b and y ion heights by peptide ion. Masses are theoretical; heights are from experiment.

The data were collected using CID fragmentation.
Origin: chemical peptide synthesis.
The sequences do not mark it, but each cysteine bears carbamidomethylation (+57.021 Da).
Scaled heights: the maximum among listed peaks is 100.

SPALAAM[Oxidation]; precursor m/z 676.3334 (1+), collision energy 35
237.090|6% y2
256.129|11% b3
308.127|17% y3
369.213|20% b4
421.212|22% y4
440.250|75% b5
492.249|11% y5
511.287|100% b6
589.301|2% y6

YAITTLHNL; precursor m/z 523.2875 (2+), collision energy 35
235.108|63% b2
246.145|5% y2
348.192|26% b3
383.204|14% y3
400.719|15% b7++
406.237|20% y7++
441.756|2% y8++
449.239|35% b4
457.740|51% b8++
496.288|31% y4
550.287|8% b5
597.336|34% y5
663.371|6% b6
698.383|100% y6
800.430|14% b7
811.467|91% y7
882.504|6% y8
914.473|8% b8

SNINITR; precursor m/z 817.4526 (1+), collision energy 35
276.167|12% y2
315.166|37% b3
389.251|25% y3
429.209|80% b4
503.294|23% y4
542.293|100% b5
616.378|37% y5
643.341|30% b6
730.421|13% y6

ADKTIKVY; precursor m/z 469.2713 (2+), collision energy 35
182.081|48% y1
187.071|6% b2
208.611|1% b4++
281.150|23% y2
315.166|7% b3
329.200|4% b6++
376.239|100% y6++
378.734|62% b7++
409.245|16% y3
416.214|10% b4
433.753|14% y7++
522.329|14% y4
529.298|19% b5
623.376|38% y5
657.393|25% b6
751.471|7% y6
756.461|43% b7